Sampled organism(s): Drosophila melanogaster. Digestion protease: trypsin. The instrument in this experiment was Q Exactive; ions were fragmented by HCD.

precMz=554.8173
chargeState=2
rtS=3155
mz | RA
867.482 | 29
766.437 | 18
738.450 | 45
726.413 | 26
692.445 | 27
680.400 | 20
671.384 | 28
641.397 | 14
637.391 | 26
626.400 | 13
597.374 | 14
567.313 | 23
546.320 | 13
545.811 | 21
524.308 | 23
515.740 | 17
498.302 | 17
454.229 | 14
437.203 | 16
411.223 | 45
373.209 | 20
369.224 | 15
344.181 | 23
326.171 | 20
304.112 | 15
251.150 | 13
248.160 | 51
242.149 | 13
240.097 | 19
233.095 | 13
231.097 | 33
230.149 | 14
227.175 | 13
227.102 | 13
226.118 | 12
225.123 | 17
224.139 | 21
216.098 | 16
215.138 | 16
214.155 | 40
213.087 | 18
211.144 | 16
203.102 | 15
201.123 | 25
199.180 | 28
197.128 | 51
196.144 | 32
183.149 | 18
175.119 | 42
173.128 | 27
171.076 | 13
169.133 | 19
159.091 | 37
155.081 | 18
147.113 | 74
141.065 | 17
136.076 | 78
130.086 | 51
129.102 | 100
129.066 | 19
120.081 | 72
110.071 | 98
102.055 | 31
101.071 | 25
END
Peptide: QLTELLYTK
Confidence in the match: very high, 99%
Modified residues: none | Formula: C51H85N11O16 | Monoisotopic mass: 1107.6176 Da | Mass error: +2.2 ppm | Share of listed intensity explained: 44% | Bond coverage: 7 of 8 | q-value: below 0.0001 | Protein match: Endoribonuclease Arlr (Arlr, Q9VZ49) | Location: 335-343 | Organism: Drosophila melanogaster | Observed mass: 1107.620 Da
Ion assignments:
129.102	y_1-18
136.076	Imm-Y
147.113	y_1
130.086	y_1-17
248.160	y_2
411.223	y_3
214.155	a_2
102.055	Imm-E
867.482	y_7
637.391	y_5
101.071	a_1
567.313	b_5-18
524.308	y_4
344.181	LTE internal
545.811	parent-18^2+
224.139	b_2-18
680.400	b_6-18
326.171	b_3-17
766.437	y_6
225.123	b_2-17
454.229	b_4-18
230.149	y_2-18
242.149	b_2